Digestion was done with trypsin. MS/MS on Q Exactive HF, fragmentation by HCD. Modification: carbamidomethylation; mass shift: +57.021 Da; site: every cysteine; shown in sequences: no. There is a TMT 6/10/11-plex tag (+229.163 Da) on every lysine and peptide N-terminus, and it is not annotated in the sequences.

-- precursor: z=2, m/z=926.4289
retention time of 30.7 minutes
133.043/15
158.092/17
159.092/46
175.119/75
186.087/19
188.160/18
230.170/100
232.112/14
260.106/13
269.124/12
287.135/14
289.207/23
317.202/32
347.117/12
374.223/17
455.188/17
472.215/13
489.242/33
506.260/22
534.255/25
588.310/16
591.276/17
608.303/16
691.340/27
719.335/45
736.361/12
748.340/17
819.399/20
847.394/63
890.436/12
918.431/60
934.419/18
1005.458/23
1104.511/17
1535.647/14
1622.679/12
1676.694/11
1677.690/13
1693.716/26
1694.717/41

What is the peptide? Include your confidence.
  SGCGQQAWCVGQER (99%)

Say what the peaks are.
133.043 [imm. C(cam)], 158.092 [y(1)-NH3], 159.092 [imm. W], 175.119 [y(1)], 186.087 [internal GQ], 230.170 [tag ion], 232.112 [internal CV-CO], 260.106 [internal CV], 287.135 [y(2)-NH3], 289.207 [a(1)], 317.202 [b(1)], 347.117 [internal WC], 374.223 [b(2)], 472.215 [y(4)-NH3], 489.242 [y(4)], 506.260 [a(3)], 534.255 [b(3)], 588.310 [y(5)], 591.276 [b(4)], 691.340 [a(5)], 719.335 [b(5)], 748.340 [y(6)], 819.399 [a(6)], 847.394 [b(6)], 890.436 [a(7)], 918.431 [b(7)], 934.419 [y(7)], 1005.458 [y(8)], 1104.511 [b(8)], 1535.647 [y(13)]

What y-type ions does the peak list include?
y1, y4, y5, y6, y7, y8 and y13.

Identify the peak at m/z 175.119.
For m/z 175.119, the assignment is y(1): the last residue (R), charge 1+.

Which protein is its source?
Multiple epidermal growth factor-like domains protein 6 (Megf6, Q80V70), residues 71 to 84.